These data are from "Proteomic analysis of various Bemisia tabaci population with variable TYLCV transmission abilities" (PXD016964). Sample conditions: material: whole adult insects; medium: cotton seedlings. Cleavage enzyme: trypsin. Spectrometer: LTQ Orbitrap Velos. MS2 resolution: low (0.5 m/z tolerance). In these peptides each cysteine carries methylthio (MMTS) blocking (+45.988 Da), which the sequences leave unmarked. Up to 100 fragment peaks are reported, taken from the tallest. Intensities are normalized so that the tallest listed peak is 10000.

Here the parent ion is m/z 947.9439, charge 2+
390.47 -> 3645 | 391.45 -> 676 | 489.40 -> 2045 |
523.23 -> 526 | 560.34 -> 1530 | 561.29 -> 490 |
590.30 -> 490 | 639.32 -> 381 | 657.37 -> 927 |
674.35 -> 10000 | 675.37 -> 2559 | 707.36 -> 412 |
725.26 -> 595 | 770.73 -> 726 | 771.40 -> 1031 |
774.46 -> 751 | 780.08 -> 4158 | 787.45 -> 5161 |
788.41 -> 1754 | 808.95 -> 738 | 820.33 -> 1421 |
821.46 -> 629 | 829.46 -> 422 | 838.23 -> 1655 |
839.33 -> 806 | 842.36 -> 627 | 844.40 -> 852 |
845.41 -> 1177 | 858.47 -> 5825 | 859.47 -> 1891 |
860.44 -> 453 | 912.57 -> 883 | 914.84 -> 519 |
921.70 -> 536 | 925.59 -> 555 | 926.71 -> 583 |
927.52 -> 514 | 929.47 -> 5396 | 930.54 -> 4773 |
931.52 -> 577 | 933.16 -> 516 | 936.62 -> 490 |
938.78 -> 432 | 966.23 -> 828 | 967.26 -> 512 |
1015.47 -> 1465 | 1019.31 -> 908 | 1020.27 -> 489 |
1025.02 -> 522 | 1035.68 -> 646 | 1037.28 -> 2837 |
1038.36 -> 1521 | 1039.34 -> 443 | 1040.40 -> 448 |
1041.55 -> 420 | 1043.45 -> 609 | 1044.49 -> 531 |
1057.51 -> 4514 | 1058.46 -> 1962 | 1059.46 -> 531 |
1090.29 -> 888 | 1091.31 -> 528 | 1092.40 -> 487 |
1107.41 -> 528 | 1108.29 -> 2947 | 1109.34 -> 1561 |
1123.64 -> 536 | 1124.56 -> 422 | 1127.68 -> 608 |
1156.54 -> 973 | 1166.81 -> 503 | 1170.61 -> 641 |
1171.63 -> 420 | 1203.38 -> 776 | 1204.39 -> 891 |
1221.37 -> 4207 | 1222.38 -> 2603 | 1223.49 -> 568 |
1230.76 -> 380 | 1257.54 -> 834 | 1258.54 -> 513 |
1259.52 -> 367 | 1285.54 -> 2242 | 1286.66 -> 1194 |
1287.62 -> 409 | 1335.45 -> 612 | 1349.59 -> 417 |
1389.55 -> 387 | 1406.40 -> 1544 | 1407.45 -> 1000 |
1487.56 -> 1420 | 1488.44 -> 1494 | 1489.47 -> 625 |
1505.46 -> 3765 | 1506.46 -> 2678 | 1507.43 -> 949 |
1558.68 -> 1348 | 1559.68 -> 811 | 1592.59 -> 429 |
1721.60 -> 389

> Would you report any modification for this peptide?
None to report.

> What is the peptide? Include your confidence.
* DYEDDSLQAAINAVSQR, 99%

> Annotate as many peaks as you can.
y3 +SQR = 390.47; y4 +V = 489.40; y5 +A = 560.34; y6 +N = 674.35; y7 +I = 787.45; y8 +A = 858.47; y9 +A = 929.47; y10 +Q = 1057.51; y11 +L = 1170.61; y12 +S = 1257.54; y15++ +EDD = 808.95; b4 = 523.23; b6 +DS = 725.26; b7 +L = 838.23; b8 +Q = 966.23; b9 +A = 1037.28; b10 +A = 1108.29; b11 +I = 1221.37; b12 +N = 1335.45; b13 +A = 1406.40; b14 +V = 1505.46; b15 +S = 1592.59; y6-NH3 = 657.37; y10-NH3 = 1040.40; b6-H2O = 707.36; b7-H2O = 820.33; b9-H2O = 1019.31; b10-H2O = 1090.29; b11-H2O = 1203.38; b11-NH3 = 1204.39; b13-NH3 = 1389.55; y14 or b14-H2O = 1487.56; y3 M+1 = 391.45; y5 M+1 = 561.29; y6 M+1 = 675.37; y7 M+1 = 788.41; b7-H2O M+1 = 821.46; b7 M+1 = 839.33; y8 M+1 = 859.47; b8 M+1 = 967.26; b9 M+1 = 1038.36; y10 M+1 = 1058.46; b10 M+1 = 1109.34; y11 M+1 = 1171.63; b11 M+1 = 1222.38; y12 M+1 = 1258.54; b13 M+1 = 1407.45; b14 M+1 = 1506.46

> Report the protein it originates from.
Uncharacterized protein (BEMITA_LOCUS10623, A0A9P0AI44), residues 22 to 38.